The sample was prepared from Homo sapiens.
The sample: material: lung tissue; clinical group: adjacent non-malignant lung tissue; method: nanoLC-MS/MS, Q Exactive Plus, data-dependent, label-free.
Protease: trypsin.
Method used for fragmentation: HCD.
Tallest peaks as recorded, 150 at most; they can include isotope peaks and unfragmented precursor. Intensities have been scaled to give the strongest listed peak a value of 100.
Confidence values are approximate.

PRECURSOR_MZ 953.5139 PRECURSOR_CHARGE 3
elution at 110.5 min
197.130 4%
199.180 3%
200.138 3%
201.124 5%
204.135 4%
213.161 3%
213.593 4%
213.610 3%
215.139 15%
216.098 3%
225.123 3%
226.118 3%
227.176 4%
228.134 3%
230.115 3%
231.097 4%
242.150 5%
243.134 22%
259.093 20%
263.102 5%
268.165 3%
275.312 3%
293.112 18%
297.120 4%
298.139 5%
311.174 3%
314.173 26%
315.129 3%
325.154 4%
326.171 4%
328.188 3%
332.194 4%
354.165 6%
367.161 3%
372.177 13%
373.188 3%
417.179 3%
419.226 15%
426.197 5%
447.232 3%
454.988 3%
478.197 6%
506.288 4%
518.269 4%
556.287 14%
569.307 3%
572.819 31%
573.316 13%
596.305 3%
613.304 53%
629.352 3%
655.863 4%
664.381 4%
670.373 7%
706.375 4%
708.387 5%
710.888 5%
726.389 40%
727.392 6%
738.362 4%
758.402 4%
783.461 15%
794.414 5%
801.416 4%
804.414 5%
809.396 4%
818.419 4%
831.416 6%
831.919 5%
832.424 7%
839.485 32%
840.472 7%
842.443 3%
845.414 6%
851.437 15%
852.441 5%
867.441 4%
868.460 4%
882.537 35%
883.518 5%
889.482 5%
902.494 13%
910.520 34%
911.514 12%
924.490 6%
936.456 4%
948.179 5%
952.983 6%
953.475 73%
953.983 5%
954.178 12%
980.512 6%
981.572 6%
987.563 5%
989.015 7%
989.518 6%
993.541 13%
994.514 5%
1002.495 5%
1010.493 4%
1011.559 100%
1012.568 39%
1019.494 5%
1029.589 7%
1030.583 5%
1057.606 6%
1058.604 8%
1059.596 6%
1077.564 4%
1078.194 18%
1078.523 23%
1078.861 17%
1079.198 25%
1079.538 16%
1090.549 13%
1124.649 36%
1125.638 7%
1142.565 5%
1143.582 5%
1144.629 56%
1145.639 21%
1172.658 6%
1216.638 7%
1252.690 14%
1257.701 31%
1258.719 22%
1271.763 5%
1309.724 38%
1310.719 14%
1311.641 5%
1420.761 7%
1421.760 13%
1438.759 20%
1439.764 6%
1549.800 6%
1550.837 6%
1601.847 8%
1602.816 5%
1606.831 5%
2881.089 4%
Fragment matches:
199.180,internal IL-CO
204.135,y2
213.161,internal LV
215.139,a2
216.098,internal SGA
225.123,b2-H2O
227.176,internal IL
242.150,internal QI
243.134,b2
263.102,internal FD
293.112,internal YE
297.120,internal EGQ-H2O
314.173,b3
315.129,internal EGQ
328.188,internal DLV
332.194,y4
419.226,y5
478.197,internal YEGQ
506.288,y11++
556.287,y6
572.819,b10++
573.316,b10++ M+1
613.304,y7
629.352,b11++
670.373,b6
708.387,y8-H2O
710.888,b12++
726.389,y8
727.392,y8 M+1
783.461,b7
801.416,y16++
839.485,y9
882.537,b8
910.520,y10
924.490,b16++
980.512,y19-NH3++
989.015,y19++
989.518,y19++ M+1
993.541,y11-H2O
994.514,y11-NH3
1011.559,y11
1012.568,y11 M+1
1029.589,b9
1124.649,y12
1144.629,b10
1145.639,b10 M+1
1216.638,y23++
1252.690,y13
1257.701,b11
1309.724,y14
1310.719,y14 M+1
1420.761,b12
1421.760,y15-NH3
1438.759,y15
1439.764,y15 M+1
1549.800,b13
1601.847,y16
1606.831,b14
Sequence: IEALKDLVFDIYEGQITAILGHSGAGK
Confidence in the match: 99%
Modifications: none
Calculated mass: 2857.5226 Da
Precursor error: -0.9 ppm
Intensity explained: 60%
Measured neutral mass: 2857.520 Da
Residues the ladder does not order: I1-E2, K5-D6, G24-A25, G26-K27